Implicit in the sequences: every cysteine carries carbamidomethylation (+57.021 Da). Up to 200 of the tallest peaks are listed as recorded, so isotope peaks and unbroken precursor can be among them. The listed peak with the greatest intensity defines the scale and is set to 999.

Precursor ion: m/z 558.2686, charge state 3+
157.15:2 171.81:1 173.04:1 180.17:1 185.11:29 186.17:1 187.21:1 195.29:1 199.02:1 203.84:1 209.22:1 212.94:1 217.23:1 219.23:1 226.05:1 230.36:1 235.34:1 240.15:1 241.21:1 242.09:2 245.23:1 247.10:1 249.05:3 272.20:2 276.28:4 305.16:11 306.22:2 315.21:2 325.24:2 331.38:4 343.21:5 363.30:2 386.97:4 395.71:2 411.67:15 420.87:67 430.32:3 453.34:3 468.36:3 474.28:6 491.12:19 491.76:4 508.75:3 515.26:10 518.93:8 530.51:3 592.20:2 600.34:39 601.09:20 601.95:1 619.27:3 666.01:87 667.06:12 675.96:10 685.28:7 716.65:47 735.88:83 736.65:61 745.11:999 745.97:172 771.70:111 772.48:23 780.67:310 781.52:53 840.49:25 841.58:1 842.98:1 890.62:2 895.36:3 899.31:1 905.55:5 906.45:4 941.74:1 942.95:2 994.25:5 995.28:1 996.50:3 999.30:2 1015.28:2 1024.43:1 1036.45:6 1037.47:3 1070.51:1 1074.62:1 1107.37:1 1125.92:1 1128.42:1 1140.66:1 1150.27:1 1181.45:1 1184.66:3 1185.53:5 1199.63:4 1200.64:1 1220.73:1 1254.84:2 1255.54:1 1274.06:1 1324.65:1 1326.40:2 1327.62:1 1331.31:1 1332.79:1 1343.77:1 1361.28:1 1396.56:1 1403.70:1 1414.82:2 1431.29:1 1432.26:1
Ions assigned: 185.11 b2, 600.34 y10(2+), 666.01 y11(2+), 716.65 y12(2+), 735.88 y13-18(2+), 745.11 y13(2+), 771.70 y14-18(2+) or y14-17(2+), 780.67 y14(2+)
Best hit: IAGTMYMDEIKDASK (prob. 0.90)
Mods: none | Molecular formula: C71H117N17O25S2 | Calculated monoisotopic mass: 1671.7848 Da | Intensity explained: 72% | Bonds covered: 5 of 14 | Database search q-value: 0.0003 | Organism: Bacillus subtilis | Order not fixed by the main ion series: Y6-K15

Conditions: Taxonomy: Bacillus subtilis subsp. subtilis str. 168. Experimental condition: strain: 168; material: cells; medium: LB; extract: anti-FLAG affinity pull-down, in-gel tryptic digest. Enzyme: trypsin. Acquired on Q Exactive Plus. Fragment tolerance: 0.5 m/z.